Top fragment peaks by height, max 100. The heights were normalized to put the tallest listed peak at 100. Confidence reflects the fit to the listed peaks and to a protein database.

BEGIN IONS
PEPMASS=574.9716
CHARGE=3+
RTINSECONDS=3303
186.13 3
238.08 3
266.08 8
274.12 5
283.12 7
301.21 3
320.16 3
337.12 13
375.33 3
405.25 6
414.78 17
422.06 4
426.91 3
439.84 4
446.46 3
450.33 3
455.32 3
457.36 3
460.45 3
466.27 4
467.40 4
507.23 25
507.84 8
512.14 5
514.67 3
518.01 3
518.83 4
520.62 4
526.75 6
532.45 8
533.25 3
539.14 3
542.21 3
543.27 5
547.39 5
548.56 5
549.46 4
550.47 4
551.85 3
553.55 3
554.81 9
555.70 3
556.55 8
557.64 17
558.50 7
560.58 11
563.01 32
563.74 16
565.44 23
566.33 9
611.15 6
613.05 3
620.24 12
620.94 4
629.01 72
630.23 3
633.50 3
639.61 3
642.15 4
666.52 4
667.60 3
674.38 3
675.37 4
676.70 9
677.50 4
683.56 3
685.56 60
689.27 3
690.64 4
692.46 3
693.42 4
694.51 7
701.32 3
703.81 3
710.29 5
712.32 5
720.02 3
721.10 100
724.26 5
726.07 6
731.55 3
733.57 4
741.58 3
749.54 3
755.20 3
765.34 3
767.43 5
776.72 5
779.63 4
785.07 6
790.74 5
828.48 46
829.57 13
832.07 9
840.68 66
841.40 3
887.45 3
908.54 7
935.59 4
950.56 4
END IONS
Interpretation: (+26)-QQALNEGKPENIVEK (0.85)
Modified residues: an acetaldehyde adduct on the N-terminus
Theoretical neutral mass: 1721.8948 Da
Precursor mass error: -1.1 ppm
Backbone bonds with an ion: 6 of 14
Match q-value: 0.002
From protein: Elongation factor Ts (tsf, A6QGF7)
Protein positions: 212-226
Peaks accounted for: b2-NH3 266.08 | b2 283.12 | b3-NH3 337.12 | y7++ 414.78 | b4 467.40 | y9++ 507.23 | y10-H2O++ 563.01 | y11++ 629.01 | y12++ 685.56 | b6 710.29 | y13++ 721.10 | b7 767.43 | y7 828.48 | y7 isotope 829.57

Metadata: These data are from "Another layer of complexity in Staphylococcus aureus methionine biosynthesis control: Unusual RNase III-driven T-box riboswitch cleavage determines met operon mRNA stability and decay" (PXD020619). The sample under study is from Staphylococcus aureus subsp. aureus str. Newman. Digestion enzyme: trypsin. Tandem mass spectra were obtained by CID. Fragment m/z values are accurate only to about 0.5.